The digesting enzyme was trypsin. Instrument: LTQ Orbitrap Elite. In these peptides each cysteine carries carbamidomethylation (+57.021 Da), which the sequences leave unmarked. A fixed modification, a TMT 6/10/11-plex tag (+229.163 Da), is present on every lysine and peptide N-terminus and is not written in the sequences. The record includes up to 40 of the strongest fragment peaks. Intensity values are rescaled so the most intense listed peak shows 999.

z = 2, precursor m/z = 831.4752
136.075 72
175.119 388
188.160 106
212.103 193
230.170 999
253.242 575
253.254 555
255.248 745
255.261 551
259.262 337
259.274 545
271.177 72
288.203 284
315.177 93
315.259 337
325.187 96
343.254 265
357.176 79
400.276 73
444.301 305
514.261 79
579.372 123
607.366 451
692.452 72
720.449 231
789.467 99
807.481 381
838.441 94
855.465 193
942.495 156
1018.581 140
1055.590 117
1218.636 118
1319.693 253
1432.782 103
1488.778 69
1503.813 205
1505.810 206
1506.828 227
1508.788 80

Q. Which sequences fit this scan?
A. LTYISPNLNELR
Match confidence: 99%

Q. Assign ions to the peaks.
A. [(136.075, "immonium Y"), (175.119, "y1"), (212.103, "PN internal"), (230.170, "tag ion"), (271.177, "y2-NH3"), (288.203, "y2"), (315.259, "a1"), (325.187, "PNL internal"), (343.254, "b1"), (357.176, "LNE internal"), (444.301, "b2"), (514.261, "y4-NH3"), (579.372, "a3"), (607.366, "b3"), (692.452, "a4"), (720.449, "b4"), (789.467, "b5-H2O"), (807.481, "b5"), (838.441, "y7-NH3"), (855.465, "y7"), (942.495, "y8"), (1018.581, "b7"), (1055.590, "y9"), (1218.636, "y10"), (1319.693, "y11")]